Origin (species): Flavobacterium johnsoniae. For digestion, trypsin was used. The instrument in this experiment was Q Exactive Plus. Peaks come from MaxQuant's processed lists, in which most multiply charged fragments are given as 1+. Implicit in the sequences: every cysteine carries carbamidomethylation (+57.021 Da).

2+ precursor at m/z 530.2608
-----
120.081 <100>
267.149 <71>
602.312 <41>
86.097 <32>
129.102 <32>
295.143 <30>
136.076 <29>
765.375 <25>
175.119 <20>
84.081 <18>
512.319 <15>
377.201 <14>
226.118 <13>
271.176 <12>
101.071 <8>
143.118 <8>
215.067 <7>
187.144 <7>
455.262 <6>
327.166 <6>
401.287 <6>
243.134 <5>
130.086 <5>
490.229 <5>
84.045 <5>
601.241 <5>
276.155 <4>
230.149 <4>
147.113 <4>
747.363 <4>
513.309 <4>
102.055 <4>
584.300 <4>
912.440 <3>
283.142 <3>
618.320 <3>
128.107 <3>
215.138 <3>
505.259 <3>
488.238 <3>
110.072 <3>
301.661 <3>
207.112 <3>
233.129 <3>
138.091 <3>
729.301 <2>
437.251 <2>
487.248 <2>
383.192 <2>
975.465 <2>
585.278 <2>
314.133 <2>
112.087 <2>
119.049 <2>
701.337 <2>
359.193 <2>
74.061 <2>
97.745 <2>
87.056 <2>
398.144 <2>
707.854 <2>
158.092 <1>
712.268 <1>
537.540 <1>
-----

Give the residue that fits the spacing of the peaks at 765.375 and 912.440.
The residue mass of phenylalanine (F) is 147.068, which matches the gap of 147.065.

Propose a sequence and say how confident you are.
FFYPQTKE - very high, 99%

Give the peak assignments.
| m/z | ion |
|---|---|
| 74.061 | imm T |
| 84.045 | imm E-H2O |
| 84.081 | imm K-NH3 |
| 101.071 | imm Q |
| 102.055 | imm E |
| 120.081 | imm F |
| 136.076 | imm Y |
| 226.118 | internal PQ |
| 230.149 | internal TK |
| 267.149 | a2 |
| 276.155 | y2 |
| 295.143 | b2 |
| 301.661 | y5^2 |
| 327.166 | internal PQT |
| 359.193 | y3-H2O |
| 377.201 | y3 |
| 383.192 | y6^2 |
| 455.262 | internal PQTK |
| 487.248 | y4-H2O |
| 488.238 | y4-NH3 |
| 490.229 | internal YPQT |
| 505.259 | y4 |
| 584.300 | y5-H2O |
| 585.278 | y5-NH3 |
| 602.312 | y5 |
| 747.363 | y6-H2O |
| 765.375 | y6 |
| 912.440 | y7 |

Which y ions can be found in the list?
y2, y3, y4, y5, y6 and y7.

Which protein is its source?
Esterase (SAMN05444388_106116, A0A1M5Q0I7), residues 281 to 288.

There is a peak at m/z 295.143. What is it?
The ion observed at m/z 295.143 is b2. It represents the first 2 residues (FF), charge 1+.